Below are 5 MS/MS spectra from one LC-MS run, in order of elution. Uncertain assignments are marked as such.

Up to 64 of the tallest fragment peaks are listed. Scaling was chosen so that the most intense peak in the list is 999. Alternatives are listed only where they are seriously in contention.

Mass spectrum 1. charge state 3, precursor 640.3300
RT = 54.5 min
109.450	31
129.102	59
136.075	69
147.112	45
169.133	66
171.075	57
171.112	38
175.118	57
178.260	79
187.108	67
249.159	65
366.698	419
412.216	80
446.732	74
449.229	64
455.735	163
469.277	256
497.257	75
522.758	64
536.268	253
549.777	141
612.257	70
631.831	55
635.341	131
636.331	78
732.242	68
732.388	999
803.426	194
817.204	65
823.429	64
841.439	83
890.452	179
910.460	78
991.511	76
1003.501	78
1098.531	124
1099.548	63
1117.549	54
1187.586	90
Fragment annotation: 129.10 -> y1-H2O, 147.11 -> y1, 171.11 -> b1, 187.11 -> VS internal, 366.70 -> y7^2, 412.22 -> b8-H2O^2, 449.23 -> y4, 455.74 -> b9-H2O^2, 469.28 -> b4, 536.27 -> y5, 549.78 -> b11-H2O^2, 635.34 -> y6, 636.33 -> b6-NH3, 732.39 -> y7, 803.43 -> y8, 823.43 -> b8-H2O, 841.44 -> b8, 890.45 -> y9, 910.46 -> b9-H2O, 991.51 -> y10, 1098.53 -> b11-H2O, 1187.59 -> b12
Candidate: [+42.0106]-KNALPSSTSTSAPVSSTNK
Probability correct: 85%
Precursor error: +2.0 ppm

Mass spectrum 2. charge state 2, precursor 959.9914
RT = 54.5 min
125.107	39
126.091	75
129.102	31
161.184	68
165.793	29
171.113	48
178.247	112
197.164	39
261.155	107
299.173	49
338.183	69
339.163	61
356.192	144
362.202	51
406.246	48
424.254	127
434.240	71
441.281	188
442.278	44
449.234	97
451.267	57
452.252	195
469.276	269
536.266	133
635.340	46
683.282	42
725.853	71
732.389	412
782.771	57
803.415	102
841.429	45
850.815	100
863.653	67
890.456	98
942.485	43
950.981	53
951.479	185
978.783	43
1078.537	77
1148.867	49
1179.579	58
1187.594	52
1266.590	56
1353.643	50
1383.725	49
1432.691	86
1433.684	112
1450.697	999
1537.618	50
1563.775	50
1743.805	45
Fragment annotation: 129.10 -> y1-H2O, 171.11 -> b1, 261.16 -> y2, 299.17 -> NAL internal, 338.18 -> b3-H2O, 339.16 -> b3-NH3, 356.19 -> b3, 362.20 -> y3, 441.28 -> a4, 449.23 -> y4, 451.27 -> b4-H2O, 452.25 -> b4-NH3, 469.28 -> b4, 536.27 -> y5, 635.34 -> y6, 725.85 -> y15^2, 732.39 -> y7, 803.42 -> y8, 841.43 -> b8, 890.46 -> y9, 950.98 -> prec-H2O^2, 951.48 -> prec-NH3^2, 1078.54 -> y11, 1179.58 -> y12, 1187.59 -> b12, 1353.64 -> y14, 1383.73 -> b14, 1432.69 -> y15-H2O, 1433.68 -> y15-NH3, 1450.70 -> y15, 1563.78 -> y16
Candidate: [+42.0106]-KNALPSSTSTSAPVSSTNK
Probability correct: 90%
Precursor error: +2.0 ppm

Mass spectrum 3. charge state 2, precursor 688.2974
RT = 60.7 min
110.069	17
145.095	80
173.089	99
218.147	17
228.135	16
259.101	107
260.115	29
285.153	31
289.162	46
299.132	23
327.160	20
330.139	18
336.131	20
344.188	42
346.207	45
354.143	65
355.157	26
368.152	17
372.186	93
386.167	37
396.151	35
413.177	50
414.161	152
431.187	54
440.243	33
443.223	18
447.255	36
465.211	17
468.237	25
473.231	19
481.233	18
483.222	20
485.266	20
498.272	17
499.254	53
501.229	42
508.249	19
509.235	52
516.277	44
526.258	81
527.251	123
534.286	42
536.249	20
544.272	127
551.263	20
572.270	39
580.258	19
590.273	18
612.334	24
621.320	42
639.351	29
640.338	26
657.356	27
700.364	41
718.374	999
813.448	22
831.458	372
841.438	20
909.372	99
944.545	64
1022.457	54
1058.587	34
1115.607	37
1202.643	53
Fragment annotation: 110.07 -> H immonium, 289.16 -> y2, 336.13 -> b3-H2O, 354.14 -> b3, 413.18 -> b8^2, 551.26 -> y4, 580.26 -> y10^2, 909.37 -> y8, 1022.46 -> y9
Candidate: DTHLGGEDFDNR
Probability correct: 55%

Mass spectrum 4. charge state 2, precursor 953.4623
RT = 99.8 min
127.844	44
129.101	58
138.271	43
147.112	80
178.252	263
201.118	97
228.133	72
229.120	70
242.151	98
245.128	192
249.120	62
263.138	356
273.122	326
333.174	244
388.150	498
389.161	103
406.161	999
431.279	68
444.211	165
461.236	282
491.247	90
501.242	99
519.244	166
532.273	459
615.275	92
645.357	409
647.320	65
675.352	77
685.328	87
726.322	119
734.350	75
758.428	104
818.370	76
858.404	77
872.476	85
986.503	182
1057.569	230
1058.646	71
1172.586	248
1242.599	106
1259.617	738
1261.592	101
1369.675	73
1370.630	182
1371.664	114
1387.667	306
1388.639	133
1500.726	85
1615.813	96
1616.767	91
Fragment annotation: 129.10 -> y1-H2O, 147.11 -> y1, 228.13 -> NI internal, 229.12 -> DL internal, 242.15 -> LQ internal, 263.14 -> a2, 273.12 -> b2-H2O, 333.17 -> y3, 388.15 -> b3-H2O, 406.16 -> b3, 444.21 -> y4-NH3, 461.24 -> y4, 491.25 -> a4, 501.24 -> b4-H2O, 519.24 -> b4, 532.27 -> y5, 645.36 -> y6, 685.33 -> y13-H2O^2, 734.35 -> b6, 758.43 -> y7, 872.48 -> y8, 1057.57 -> y10, 1172.59 -> y11, 1242.60 -> y12-NH3, 1259.62 -> y12, 1261.59 -> b11, 1369.68 -> y13-H2O, 1370.63 -> y13-NH3, 1387.67 -> y13, 1615.81 -> y15
Candidate: [+42.0106]-TFDLQSDANNILAQGEK
Probability correct: 80%

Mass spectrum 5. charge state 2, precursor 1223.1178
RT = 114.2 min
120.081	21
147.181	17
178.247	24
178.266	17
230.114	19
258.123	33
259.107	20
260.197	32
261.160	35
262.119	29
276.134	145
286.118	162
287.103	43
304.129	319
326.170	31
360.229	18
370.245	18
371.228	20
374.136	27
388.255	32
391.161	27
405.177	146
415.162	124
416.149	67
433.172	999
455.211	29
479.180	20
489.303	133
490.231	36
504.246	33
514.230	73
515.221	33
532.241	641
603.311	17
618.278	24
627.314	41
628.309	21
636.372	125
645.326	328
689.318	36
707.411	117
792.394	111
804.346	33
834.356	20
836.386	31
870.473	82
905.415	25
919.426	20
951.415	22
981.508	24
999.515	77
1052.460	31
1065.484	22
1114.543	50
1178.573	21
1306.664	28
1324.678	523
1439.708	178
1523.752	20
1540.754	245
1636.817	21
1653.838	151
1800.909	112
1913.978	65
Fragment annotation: 120.08 -> F immonium, 230.11 -> TQ internal, 260.20 -> y2, 261.16 -> LF internal, 276.13 -> a2, 286.12 -> b2-H2O, 287.10 -> b2-NH3, 304.13 -> b2, 326.17 -> DPI internal, 360.23 -> VLF internal, 370.25 -> y3-H2O, 371.23 -> y3-NH3, 388.26 -> y3, 405.18 -> a3, 415.16 -> b3-H2O, 416.15 -> b3-NH3, 433.17 -> b3, 455.21 -> PIDE internal, 479.18 -> DEYA internal, 489.30 -> y4, 504.25 -> a4, 514.23 -> b4-H2O, 532.24 -> b4, 618.28 -> PIDEY internal, 627.31 -> b5-H2O, 636.37 -> y5, 645.33 -> b5, 689.32 -> PIDEYA internal, 707.41 -> y6, 792.39 -> b6, 870.47 -> y7, 981.51 -> y8-H2O, 999.52 -> y8, 1114.54 -> y9, 1306.66 -> y11-H2O, 1324.68 -> y11, 1439.71 -> y12, 1540.75 -> y13, 1636.82 -> y14-NH3, 1653.84 -> y14, 1800.91 -> y15, 1913.98 -> y16
Candidate: [+42.0106]-NFEVLFLTDPIDEYAFTQLK
Probability correct: 50%

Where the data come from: For digestion, trypsin was used. Fragmentation used: HCD.